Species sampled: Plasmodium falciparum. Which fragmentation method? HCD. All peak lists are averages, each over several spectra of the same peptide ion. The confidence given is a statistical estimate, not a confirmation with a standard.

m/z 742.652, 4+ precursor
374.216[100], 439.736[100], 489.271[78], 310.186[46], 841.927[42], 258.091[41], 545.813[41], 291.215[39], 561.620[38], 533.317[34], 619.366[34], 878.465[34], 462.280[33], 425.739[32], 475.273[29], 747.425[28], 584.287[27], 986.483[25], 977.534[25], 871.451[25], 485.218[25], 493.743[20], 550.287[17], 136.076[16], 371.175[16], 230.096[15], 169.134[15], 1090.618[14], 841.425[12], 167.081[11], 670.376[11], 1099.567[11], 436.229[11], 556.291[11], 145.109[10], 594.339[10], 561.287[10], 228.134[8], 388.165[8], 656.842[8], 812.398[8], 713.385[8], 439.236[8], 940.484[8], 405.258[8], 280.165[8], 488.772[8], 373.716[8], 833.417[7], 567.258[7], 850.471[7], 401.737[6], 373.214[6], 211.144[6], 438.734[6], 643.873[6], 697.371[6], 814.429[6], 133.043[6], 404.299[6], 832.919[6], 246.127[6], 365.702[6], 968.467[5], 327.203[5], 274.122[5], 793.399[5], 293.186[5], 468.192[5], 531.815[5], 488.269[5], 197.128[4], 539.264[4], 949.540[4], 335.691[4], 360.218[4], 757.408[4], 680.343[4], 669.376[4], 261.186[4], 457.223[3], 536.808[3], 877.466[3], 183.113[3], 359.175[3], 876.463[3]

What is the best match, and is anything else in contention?
[+144.1021]-K[+144.1021]SDQMVLPVPC[+57.0215]LNVINGGSHAGNK[+144.1021] [firm, 99%]

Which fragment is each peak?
{"y_1": 291.215, "y_2": 405.258, "y_3": 462.280, "y_4": 533.317, "y_5": 670.376, "y_5++": 335.691, "y_6": 757.408, "y_7": 814.429, "y_8": 871.451, "y_8++": 436.229, "y_15++": 841.425, "y_15+++": 561.287, "b_3": 619.366, "b_3++": 310.186, "b_4": 747.425, "b_4++": 374.216, "b_5": 878.465, "b_5++": 439.736, "b_6": 977.534, "b_6++": 489.271, "b_7": 1090.618, "b_7++": 545.813, "b_8++": 594.339, "b_9++": 643.873, "y_9-NH3": 968.467, "y_15-NH3++": 832.919, "b_4-NH3++": 365.702, "b_7-H2O++": 536.808, "b_13-NH3++": 877.466, "a_5": 850.471, "a_6": 949.540, "int. PV-CO": 169.134, "int. PV": 197.128, "int. LP": 211.144, "int. LN": 228.134, "int. PC[+57.0215]-CO": 230.096, "int. C[+57.0215]L-CO": 246.127, "int. PC[+57.0215]": 258.091, "int. C[+57.0215]L": 274.122, "int. LNV": 327.203, "int. QMV": 359.175, "int. PC[+57.0215]L": 371.175, "int. C[+57.0215]LN": 388.165, "int. PC[+57.0215]LN": 485.218, "int. PC[+57.0215]LNV": 584.287, "int. PC[+57.0215]LNVI": 697.371, "immonium C(cam)": 133.043, "cleaved tag": 145.109, "y_15-NH3++ M+1": 833.417}

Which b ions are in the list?
b3, b4, b5, b6, b7, b8 and b9.